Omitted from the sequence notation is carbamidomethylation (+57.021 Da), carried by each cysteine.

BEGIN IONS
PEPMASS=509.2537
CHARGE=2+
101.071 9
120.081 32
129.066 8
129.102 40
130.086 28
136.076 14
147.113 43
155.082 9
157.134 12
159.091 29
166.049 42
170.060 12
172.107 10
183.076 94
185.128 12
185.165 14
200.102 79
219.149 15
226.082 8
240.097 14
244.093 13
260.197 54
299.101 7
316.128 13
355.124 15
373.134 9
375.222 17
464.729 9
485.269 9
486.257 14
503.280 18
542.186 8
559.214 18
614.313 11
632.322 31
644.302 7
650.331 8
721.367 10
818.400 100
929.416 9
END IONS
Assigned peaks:
  147.113 y1 +K
  260.197 y2 +L
  375.222 y3 +D
  503.280 y4 +Q
  632.322 y5 +E
  818.400 y6 +W
  200.102 b2 +AQ
  129.102 y1-H2O
  130.086 y1-NH3
  485.269 y4-H2O
  486.257 y4-NH3
  614.313 y5-H2O
  464.729 y7-H2O 2+
  183.076 b2-NH3
  172.107 a2
  244.093 QD internal
  316.128 WE internal
  355.124 EQD-H2O internal
  373.134 EQD internal
  559.214 WEQD internal
  101.071 imm(Q)
  159.091 imm(W)
Putative IDs: {"AQWEQDLK": "confident"}
Mods: none
Molecular formula: C45H68N12O15
Monoisotopic mass: 1016.4927 Da
Intensity explained: 73%
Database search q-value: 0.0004
Protein match: Aspartate aminotransferase (DASC09_009110, A0AAV5QG58)
Order not fixed by the main ion series: A1-Q2

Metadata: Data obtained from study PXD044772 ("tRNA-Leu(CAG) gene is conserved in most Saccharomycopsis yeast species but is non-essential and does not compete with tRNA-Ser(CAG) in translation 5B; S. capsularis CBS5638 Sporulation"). The sample was sourced from Saccharomycopsis capsularis. Recorded for this sample: strain: CBS5638; material: cells; treatment: sporulation; time: 24 days; medium: YM agar. Proteins were subjected to digestion with trypsin. Instrument of acquisition: Q Exactive. Processing: isotope clusters collapsed and converted to charge 1; other peaks left as measured.